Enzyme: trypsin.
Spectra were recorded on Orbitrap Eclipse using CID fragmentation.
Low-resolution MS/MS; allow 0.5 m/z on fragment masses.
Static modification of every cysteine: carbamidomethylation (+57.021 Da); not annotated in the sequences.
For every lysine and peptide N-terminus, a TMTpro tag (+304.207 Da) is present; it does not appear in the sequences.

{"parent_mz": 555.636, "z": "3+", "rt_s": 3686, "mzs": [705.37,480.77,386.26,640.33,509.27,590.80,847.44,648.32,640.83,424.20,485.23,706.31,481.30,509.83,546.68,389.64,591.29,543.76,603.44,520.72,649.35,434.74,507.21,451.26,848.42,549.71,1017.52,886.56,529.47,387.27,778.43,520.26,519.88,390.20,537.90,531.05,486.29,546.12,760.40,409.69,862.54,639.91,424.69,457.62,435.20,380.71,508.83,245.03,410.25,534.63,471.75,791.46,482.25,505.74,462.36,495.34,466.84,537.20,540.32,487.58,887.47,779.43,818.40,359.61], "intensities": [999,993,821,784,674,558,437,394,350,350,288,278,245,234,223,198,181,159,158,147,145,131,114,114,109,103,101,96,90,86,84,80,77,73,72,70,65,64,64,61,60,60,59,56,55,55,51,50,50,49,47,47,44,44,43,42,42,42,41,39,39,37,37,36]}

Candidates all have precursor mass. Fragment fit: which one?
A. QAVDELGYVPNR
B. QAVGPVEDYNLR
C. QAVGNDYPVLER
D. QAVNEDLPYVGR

QAVDELGYVPNR, labeled A. Matching the b and y ions to the spectrum gives 9 for A, 1 for B, 1 for C and 3 for D.

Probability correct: 99%
What each peak is: y3 at 386.26, y4 at 485.23, y5 at 648.32, y6 at 705.37, y7 at 818.40, y7²⁺ at 409.69, b3 at 603.44, b5 at 847.44, b5²⁺ at 424.20, b6²⁺ at 480.77, b7 at 1017.52, b7²⁺ at 509.27, b8²⁺ at 590.80, b9²⁺ at 640.33, b6-H2O²⁺ at 471.75, prec-H2O³⁺ at 549.71, y3 isotope at 387.27, y5 isotope at 649.35, y6 isotope at 706.31, b5 isotope at 848.42